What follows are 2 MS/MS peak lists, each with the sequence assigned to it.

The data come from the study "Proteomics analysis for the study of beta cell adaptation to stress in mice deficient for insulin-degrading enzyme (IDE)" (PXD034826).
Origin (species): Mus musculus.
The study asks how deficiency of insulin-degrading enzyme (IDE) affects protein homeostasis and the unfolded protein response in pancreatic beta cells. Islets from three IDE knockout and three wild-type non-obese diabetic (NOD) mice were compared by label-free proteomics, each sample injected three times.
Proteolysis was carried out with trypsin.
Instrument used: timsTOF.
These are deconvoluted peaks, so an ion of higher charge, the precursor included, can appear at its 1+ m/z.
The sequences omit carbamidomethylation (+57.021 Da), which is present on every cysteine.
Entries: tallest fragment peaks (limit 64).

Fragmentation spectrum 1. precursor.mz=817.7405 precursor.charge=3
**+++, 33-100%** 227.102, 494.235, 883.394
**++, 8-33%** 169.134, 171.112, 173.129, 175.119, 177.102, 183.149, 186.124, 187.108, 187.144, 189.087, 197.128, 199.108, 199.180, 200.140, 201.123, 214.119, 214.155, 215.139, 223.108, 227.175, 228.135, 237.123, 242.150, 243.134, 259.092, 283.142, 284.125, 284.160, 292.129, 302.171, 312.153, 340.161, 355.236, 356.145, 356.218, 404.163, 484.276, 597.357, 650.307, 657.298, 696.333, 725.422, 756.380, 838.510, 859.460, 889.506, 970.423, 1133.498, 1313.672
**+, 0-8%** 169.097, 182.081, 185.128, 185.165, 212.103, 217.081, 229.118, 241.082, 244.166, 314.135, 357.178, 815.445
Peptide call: STLINSLFLTDLYSPEYPGPSH
Assignment confidence: 0.90
Peak labels: 189.087 [b(2)] | 284.160 [b(3)-H2O] | 302.171 [b(3)] | 314.135 [internal-SPE] | 340.161 [y(3)] | 494.235 [y(5)] | 657.298 [y(6)] | 859.460 [b(8)-NH3] | 883.394 [y(8)] | 970.423 [y(9)] | 1133.498 [y(10)]

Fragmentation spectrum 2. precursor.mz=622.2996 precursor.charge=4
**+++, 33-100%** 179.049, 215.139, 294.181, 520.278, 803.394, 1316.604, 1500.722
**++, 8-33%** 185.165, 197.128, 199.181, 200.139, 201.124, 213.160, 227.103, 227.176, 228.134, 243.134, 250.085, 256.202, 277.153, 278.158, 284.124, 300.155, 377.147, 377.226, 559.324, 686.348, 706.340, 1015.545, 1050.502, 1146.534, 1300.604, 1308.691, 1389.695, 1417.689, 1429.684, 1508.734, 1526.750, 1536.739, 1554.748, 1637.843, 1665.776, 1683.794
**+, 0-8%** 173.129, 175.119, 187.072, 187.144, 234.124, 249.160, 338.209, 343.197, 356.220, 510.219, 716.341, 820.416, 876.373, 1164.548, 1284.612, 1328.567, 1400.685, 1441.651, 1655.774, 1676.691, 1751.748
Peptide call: ELLVIELSDNPGVHEPGEPEFK + a calcium ion in place of two protons (+37.947 Da) (site open)
Assignment confidence: 0.90
Peak labels: 173.129 [internal-LS-CO] | 185.165 [internal-LV-CO] | 187.072 [internal-GE] | 199.181 [internal-LL-CO] | 201.124 [internal-LS] | 213.160 [internal-LV] | 215.139 [a(2)] | 227.103 [internal-EP] | 227.176 [internal-LL] | 243.134 [b(2)] | 277.153 [y(2)-NH3] | 284.124 [internal-EPG] | 294.181 [y(2)] | 338.209 [b(3)-H2O] | 356.220 [b(3)] | 510.219 [internal-PGEPE] | 520.278 [y(4)] | 706.340 [y(6)] | 803.394 [y(7)] | 1050.502 [b(9)] | 1146.534 [b(10)-H2O] | 1164.548 [b(10)] | 1300.604 [b(12)-H2O] | 1389.695 [a(13)] | 1417.689 [b(13)] | 1526.750 [a(14)] | 1536.739 [b(14)-H2O] | 1554.748 [b(14)] | 1665.776 [b(15)-H2O] | 1676.691 [y(15)] | 1683.794 [b(15)]